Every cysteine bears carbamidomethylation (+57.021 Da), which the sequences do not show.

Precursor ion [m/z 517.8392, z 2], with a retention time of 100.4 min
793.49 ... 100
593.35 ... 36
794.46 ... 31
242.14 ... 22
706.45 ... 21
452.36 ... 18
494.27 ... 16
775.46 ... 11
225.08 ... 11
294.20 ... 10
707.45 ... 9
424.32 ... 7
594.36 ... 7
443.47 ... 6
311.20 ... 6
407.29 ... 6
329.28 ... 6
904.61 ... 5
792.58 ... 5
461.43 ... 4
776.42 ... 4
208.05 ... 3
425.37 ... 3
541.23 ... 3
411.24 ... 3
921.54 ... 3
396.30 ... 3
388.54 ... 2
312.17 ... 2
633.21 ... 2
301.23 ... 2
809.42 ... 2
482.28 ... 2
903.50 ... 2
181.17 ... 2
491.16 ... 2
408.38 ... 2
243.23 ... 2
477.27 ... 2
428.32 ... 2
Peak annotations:
181.17 y1
225.08 b2-17
242.14 b2
294.20 y2
301.23 a3
311.20 b3-18
329.28 b3
407.29 y3
408.38 y3 isotope
424.32 b4-18
452.36 y8-18^2+
461.43 y8^2+
477.27 y4-17
494.27 y4
541.23 b5
593.35 y5
594.36 y5 isotope
706.45 y6
707.45 y6 isotope
775.46 y7-18
793.49 y7
794.46 y7 isotope
903.50 y8-18
904.61 y8-17
921.54 y8
Ranking: {"IQSLVSILR(+6.02)": 0.99}
Modified residues: a heavy SILAC label on R9 | Formula: C40[13C]6H85N13O13 | Precursor mass error: +4.6 ppm | Explained intensity: 89% | Backbone bonds with an ion: 8 of 8 | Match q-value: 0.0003 | Protein match: H(+)/Cl(-) exchange transporter 6 (CLCN6, P51797) | Protein positions: 618-626 | Order not fixed by the main ion series: none

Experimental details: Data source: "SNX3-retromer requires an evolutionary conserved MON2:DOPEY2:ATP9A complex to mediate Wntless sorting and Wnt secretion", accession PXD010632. organism=Homo sapiens. Sample conditions: strain: RPE-1; material: cell lysate; extract: GFP nanotrap immunoprecipitation; silac channels: GFP (light), GFP-SNX3 (medium), GFP-SNX12 (heavy). Proteolysis was carried out with trypsin. Fragmentation by CID; spectra measured on LTQ Orbitrap Velos. MS2 resolution: low (0.5 m/z tolerance).